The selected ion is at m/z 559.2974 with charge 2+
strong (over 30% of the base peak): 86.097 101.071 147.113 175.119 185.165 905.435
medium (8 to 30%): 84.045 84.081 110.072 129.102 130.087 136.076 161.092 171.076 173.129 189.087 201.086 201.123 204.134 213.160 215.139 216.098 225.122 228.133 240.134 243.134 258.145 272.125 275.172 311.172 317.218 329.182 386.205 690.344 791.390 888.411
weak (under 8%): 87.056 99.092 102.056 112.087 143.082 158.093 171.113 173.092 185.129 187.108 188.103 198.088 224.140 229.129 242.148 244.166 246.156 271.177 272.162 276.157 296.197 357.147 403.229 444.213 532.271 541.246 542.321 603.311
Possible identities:
1) VINTSAEQQK (confidence 99%)
Modifications: none
Error: +2.5 ppm
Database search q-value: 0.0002
Source protein: SHSP domain-containing protein (CELE_Y55F3BR.6, A0A1I6CMC9)
Location: 243-252
Stretches of unproven order: V1-I2
Ions assigned: imm E-H2O = 84.045, imm K-NH3 = 84.081, imm L/I = 86.097, imm N = 87.056, imm Q = 101.071, imm E = 102.056, y1-H2O = 129.102, y1-NH3 = 130.087, y1 = 147.113, internal TS-CO = 161.092, internal TS-H2O = 171.076, internal AE-CO = 173.092, a2 = 185.165, internal NT-CO = 188.103, internal TS = 189.087, internal NT-H2O = 198.088, internal AE = 201.086, b2 = 213.160, internal NT = 216.098, internal IN = 228.133, y2-NH3 = 258.145, y2 = 275.172, internal INT-H2O = 311.172, internal INT = 329.182, y3-NH3 = 386.205, y3 = 403.229, y8-H2O++ = 444.213, y4 = 532.271, y5 = 603.311, y6 = 690.344, y7 = 791.390, y8-NH3 = 888.411, y8 = 905.435

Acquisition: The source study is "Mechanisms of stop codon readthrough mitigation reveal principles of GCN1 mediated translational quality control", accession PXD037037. Species in the dataset: Caenorhabditis elegans and Homo sapiens. Enzyme used for proteolysis: trypsin. How were the spectra acquired? On Q Exactive HF, using HCD.